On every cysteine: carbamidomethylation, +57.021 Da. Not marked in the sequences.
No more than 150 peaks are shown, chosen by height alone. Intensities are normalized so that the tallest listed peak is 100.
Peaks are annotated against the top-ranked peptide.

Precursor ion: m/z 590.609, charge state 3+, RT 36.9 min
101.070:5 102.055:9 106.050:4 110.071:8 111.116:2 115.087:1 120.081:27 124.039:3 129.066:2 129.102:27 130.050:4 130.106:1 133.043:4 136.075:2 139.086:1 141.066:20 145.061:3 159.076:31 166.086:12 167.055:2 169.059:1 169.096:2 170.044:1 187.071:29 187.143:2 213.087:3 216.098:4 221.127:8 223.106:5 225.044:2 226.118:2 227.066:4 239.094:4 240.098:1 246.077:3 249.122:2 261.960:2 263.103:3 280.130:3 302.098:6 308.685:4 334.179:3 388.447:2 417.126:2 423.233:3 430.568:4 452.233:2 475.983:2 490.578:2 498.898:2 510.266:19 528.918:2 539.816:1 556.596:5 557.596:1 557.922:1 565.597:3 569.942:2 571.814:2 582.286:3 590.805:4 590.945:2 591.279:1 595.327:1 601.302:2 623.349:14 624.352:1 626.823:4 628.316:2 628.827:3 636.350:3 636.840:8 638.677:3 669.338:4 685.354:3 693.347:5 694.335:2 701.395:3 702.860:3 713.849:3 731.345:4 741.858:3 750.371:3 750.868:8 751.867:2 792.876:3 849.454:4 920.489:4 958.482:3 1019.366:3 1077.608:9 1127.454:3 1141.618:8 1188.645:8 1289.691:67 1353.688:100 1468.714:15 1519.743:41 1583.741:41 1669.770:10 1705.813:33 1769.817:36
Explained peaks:
423.233 → y3 +FRT
510.266 → y4 +S
623.349 → y5 +L
1141.618 → y9
628.827 → y10++ +D
1353.688 → y11 +P
1468.714 → y12 +D
1583.741 → y13 +D
187.071 → b2 +GE
302.098 → b3 +D
417.126 → b4 +D
1019.366 → b9
102.055 → y1-H2O
1077.608 → y9-CH4SO
1289.691 → y11-CH4SO
1519.743 → y13-CH4SO
169.059 → b2-H2O
159.076 → a2
1769.817 → p
731.345 → internal PDRSM(ox)K
120.081 → imm(F)
624.352 → y5 isotope
Peptide matches:
1) GEDDPDRSM(ox)KLSFRT (prob. 99%)
Theoretical neutral mass: 1768.8050 Da; Explained intensity: 59%; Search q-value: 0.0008; Protein match: Chromogranin-A (Chga, P26339); Taxon: Mus musculus; Precursor neutral mass: 1768.805 Da

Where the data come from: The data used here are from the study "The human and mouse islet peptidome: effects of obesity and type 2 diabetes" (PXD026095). The study covers Homo sapiens and Mus musculus. The peptides were not produced by a protease digestion step. Mass spectrometer used: Q Exactive.